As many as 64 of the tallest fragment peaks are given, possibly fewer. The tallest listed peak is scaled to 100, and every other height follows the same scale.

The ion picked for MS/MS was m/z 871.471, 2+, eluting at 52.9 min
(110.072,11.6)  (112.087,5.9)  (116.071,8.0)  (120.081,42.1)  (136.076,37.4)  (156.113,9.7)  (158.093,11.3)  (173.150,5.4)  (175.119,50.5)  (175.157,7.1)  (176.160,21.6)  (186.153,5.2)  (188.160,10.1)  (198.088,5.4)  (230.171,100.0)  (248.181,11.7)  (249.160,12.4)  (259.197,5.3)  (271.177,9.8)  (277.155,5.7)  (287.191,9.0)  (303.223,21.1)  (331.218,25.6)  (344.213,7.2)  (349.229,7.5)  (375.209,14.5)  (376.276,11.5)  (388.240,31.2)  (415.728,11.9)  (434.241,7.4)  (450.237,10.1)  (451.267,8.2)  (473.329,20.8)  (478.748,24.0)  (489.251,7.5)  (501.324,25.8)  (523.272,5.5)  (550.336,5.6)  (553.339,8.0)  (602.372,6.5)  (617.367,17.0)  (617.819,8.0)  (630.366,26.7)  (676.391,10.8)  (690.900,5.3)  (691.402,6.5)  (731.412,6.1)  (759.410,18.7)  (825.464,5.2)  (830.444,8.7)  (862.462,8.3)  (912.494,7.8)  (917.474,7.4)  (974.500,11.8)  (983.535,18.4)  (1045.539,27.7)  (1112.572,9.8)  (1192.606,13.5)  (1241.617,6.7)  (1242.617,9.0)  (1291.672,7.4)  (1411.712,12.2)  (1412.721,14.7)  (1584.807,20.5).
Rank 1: (+229.16)-TGIEEASGAFVYLR (0.99)
Intensity explained: 69% | Bonds covered: 12 of 13 | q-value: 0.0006 | Observed mass: 1740.927 Da | Residues the ladder does not order: Y12-L13
Identified fragments: 112.087 = immonium R-NH3 | 120.081 = immonium F | 136.076 = immonium Y | 158.093 = y1-NH3 | 175.119 = y1 | 230.171 = cleaved tag | 249.160 = internal YL-CO | 271.177 = y2-NH3 | 277.155 = internal YL | 303.223 = a1 | 331.218 = b1 | 388.240 = b2 | 434.241 = y3-NH3 | 451.267 = y3 | 473.329 = a3 | 501.324 = b3 | 550.336 = y4 | 602.372 = a4 | 630.366 = b4 | 731.412 = a5 | 759.410 = b5 | 825.464 = y7 | 830.444 = b6 | 862.462 = precursor-H2O++ | 912.494 = y8 | 917.474 = b7 | 974.500 = b8 | 983.535 = y9 | 1045.539 = b9 | 1112.572 = y10 | 1192.606 = b10 | 1241.617 = y11 | 1242.617 = y11 isotope | 1291.672 = b11 | 1411.712 = y13 | 1412.721 = y13 isotope

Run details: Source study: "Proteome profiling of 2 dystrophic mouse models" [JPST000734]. The sample was obtained from Mus musculus. The sample: strain: C57BL/6 background; material: tibialis anterior muscle; health: mixed: healthy and Duchenne muscular dystrophy models; time: 16 weeks of age; multiplexed genotypes: wild type, mdx, mdx52 (3 mice each); fraction: IEF fraction 48. Protein cleavage by trypsin. MS instrument: Q Exactive | fragmentation: HCD.